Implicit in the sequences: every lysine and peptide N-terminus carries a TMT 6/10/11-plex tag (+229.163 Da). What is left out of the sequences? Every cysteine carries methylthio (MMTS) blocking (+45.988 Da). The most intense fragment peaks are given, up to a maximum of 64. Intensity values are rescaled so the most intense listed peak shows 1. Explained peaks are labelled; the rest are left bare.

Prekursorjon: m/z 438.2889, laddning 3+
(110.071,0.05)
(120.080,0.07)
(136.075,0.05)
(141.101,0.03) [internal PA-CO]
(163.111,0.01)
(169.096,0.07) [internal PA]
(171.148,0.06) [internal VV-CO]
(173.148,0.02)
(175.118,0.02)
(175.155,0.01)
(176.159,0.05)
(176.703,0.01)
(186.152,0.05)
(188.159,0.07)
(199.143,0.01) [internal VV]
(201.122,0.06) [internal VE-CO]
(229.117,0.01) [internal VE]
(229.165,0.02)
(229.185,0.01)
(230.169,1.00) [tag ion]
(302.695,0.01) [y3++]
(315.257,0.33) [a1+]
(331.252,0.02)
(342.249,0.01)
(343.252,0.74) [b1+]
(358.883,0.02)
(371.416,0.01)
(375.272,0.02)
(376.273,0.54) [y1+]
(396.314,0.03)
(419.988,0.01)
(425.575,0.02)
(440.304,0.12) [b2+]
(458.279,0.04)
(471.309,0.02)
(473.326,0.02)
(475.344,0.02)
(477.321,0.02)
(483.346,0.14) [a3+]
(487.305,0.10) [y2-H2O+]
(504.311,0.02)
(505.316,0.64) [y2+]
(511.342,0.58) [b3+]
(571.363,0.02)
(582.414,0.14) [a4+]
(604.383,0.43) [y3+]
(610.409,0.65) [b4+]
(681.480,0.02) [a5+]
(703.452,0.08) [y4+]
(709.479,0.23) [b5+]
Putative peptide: IPAVVVEK
Probability: 99%
Elemental formula: C56[13C]8H111N11[15N]2O15 | Matched intensity: 89% | Backbone bonds with an ion: 7 of 7 | Neutral mass: 1311.845 Da | Stretches of unproven order: none

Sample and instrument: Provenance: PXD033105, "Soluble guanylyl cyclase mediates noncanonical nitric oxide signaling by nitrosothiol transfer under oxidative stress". The study's record names Mus musculus and Rattus norvegicus. Protease for the digest: trypsin. The experiment used Q Exactive HF as its mass spectrometer.